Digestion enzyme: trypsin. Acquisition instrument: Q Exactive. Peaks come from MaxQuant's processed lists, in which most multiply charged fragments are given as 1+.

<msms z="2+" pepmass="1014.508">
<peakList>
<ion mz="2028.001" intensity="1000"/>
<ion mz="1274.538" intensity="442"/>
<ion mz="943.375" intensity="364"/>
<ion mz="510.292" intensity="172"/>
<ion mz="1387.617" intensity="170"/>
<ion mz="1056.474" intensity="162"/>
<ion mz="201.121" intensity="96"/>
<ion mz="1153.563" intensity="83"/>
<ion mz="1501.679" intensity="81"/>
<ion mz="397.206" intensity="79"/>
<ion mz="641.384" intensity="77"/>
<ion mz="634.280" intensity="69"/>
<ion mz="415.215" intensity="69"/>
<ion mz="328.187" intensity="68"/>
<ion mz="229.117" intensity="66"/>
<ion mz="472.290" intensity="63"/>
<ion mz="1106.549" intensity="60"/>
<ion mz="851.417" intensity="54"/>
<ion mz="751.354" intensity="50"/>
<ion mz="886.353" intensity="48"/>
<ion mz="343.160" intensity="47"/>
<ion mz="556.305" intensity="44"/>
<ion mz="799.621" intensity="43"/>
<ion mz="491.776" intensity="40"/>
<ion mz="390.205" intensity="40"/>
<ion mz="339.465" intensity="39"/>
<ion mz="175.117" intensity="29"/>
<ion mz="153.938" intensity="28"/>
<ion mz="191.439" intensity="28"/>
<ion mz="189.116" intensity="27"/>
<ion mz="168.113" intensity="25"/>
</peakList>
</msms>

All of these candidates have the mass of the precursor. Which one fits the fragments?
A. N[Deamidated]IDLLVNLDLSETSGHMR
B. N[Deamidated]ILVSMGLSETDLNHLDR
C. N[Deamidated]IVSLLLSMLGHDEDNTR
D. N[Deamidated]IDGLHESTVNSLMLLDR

Option C. b and y ions matched to peaks: 2 for A, 2 for B, 12 for C and 2 for D.

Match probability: 0.98
Peak identities: 175.117 (y1) | 201.121 (a2) | 229.117 (b2) | 328.187 (b3) | 390.205 (y3) | 397.206 (b4-H2O) | 415.215 (b4) | 510.292 (b5-H2O) | 634.280 (y5) | 641.384 (b6) | 886.353 (y7) | 943.375 (y8) | 1056.474 (y9) | 1274.538 (y11) | 1387.617 (y12) | 2028.001 (precursor)